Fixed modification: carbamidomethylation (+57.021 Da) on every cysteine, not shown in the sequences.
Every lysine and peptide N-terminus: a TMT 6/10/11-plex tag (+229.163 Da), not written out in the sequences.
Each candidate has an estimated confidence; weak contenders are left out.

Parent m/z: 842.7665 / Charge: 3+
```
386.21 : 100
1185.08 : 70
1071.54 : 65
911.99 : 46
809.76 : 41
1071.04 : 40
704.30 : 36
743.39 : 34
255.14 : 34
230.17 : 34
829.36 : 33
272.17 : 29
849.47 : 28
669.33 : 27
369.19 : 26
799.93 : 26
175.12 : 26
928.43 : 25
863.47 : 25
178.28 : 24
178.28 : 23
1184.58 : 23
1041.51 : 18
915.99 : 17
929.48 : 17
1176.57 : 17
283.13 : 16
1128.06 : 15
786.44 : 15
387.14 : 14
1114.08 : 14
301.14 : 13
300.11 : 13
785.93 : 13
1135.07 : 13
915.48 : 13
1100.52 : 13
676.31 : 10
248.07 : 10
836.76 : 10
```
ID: no reliable match
Measured neutral mass: 2525.278 Da

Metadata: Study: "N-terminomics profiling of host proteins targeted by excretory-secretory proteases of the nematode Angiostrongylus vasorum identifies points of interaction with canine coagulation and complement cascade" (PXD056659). The study's record names Canis lupus familiaris and Angiostrongylus vasorum. Proteins were cut into peptides with trypsin. Fragment spectra were generated by HCD and measured on Orbitrap Fusion Lumos.